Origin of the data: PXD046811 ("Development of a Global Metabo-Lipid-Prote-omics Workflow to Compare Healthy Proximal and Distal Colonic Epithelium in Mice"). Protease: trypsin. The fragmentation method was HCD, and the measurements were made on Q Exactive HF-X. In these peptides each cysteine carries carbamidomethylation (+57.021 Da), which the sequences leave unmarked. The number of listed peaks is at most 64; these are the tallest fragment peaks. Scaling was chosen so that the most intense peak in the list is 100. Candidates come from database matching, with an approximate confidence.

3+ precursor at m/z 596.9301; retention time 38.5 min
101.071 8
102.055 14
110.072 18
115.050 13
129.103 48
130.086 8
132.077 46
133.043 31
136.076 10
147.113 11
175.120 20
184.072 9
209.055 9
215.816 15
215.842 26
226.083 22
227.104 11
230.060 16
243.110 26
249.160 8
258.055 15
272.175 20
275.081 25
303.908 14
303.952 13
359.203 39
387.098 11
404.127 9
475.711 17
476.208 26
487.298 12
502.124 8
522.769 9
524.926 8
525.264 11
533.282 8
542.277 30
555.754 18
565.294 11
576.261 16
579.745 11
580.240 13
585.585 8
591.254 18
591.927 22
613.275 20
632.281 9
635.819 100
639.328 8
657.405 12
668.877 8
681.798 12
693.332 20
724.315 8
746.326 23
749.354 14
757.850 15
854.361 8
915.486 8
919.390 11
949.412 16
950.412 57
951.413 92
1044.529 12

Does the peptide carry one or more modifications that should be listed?
No.

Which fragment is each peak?
imm(E) 102.055; a1 133.043; y1 175.120; b2-NH3 258.055; b2 275.081; y3 359.203; b3-NH3 387.098; b3 404.127; y4 487.298; b4-NH3 502.124; y9^2+ 522.769; prec-NH3^3+ 591.254; y11^2+ 635.819; y6 657.405; y12^2+ 693.332; y13^2+ 757.850; y8 915.486; y9 1044.529

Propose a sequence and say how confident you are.
CNEDPEEEEGLKPSR (prob. 99%)